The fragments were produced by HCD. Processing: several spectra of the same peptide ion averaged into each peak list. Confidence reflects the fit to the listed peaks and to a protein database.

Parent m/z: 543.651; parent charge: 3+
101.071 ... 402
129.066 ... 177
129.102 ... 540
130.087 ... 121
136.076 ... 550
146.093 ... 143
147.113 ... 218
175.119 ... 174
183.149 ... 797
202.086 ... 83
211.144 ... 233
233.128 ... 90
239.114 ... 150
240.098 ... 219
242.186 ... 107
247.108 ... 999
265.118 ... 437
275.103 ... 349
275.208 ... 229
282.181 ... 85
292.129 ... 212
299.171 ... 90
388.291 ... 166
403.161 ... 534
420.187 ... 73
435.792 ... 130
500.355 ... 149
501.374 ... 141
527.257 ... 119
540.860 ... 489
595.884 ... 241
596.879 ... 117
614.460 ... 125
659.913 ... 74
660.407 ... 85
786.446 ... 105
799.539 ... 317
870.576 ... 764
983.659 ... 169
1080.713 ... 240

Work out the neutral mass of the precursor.
The m/z less the proton mass (1.00728), all multiplied by 3, is 1627.931 Da.

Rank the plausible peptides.
EYQQPIAGQLLLKK
Est. probability: 99%

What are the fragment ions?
[(183.15, "int(PI-CO)"), (870.58, "y8"), (136.08, "Imm-Y"), (129.10, "y1-H2O"), (403.16, "b3-H2O"), (540.86, "y10(2+)"), (265.12, "a2"), (101.07, "Imm-Q"), (275.10, "b2-H2O"), (799.54, "y7"), (1080.71, "y10"), (211.14, "int(PI)"), (275.21, "y2"), (147.11, "y1"), (292.13, "int(YQ)"), (129.07, "int(AG)"), (983.66, "y9"), (388.29, "y3"), (501.37, "y4"), (435.79, "y8(2+)"), (614.46, "y5"), (130.09, "y1-NH3"), (242.19, "int(LK)"), (299.17, "int(GQL)"), (282.18, "int(PIA)"), (660.41, "y12-NH3(2+)"), (420.19, "int(YQQ)")]

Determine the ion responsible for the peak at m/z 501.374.
Peak m/z 501.374 -> y4: the last 4 residues (LLKK), charge 1+.